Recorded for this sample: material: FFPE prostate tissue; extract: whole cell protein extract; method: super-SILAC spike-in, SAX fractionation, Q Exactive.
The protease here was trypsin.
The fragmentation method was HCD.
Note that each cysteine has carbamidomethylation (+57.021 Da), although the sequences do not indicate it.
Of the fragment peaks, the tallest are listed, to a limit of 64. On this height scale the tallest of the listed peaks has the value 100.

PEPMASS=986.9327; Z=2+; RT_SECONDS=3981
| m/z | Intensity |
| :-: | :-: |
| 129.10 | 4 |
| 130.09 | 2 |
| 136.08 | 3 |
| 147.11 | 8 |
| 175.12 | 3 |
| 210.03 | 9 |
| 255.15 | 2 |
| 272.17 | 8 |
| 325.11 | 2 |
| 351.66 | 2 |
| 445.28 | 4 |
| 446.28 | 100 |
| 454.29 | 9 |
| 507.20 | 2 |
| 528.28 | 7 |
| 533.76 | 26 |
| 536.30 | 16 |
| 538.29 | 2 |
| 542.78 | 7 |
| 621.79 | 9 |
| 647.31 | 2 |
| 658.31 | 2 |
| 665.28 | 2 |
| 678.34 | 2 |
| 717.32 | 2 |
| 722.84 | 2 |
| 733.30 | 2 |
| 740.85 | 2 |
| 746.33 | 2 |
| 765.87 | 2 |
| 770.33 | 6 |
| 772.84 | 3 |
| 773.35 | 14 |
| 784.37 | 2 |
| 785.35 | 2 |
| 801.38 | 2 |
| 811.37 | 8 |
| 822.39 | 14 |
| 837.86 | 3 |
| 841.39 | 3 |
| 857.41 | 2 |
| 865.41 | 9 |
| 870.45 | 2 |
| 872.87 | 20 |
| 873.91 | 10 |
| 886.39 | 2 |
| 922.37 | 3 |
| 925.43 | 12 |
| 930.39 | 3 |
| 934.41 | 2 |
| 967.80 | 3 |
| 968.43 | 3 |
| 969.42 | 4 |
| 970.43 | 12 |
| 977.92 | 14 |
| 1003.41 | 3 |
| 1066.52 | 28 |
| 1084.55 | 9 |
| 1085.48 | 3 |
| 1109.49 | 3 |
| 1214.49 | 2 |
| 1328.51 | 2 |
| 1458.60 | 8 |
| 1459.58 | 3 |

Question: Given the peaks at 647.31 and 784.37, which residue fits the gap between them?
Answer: Measured gap 137.06 versus residue mass 137.06: a match to histidine (H).

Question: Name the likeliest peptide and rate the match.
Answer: IDASKN[Deamidated]EEDEGHSNSSPR - 0.99

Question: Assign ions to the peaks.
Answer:
175.12  y1
272.17  y2
647.31  y6
784.37  y7
841.39  y8
970.43  y9
1085.48  y10
1214.49  y11
1458.60  y13
872.87  y16 2+
930.39  y17 2+
1003.41  b9
255.15  y2-NH3
977.92  precursor-H2O 2+

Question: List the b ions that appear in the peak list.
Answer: b9.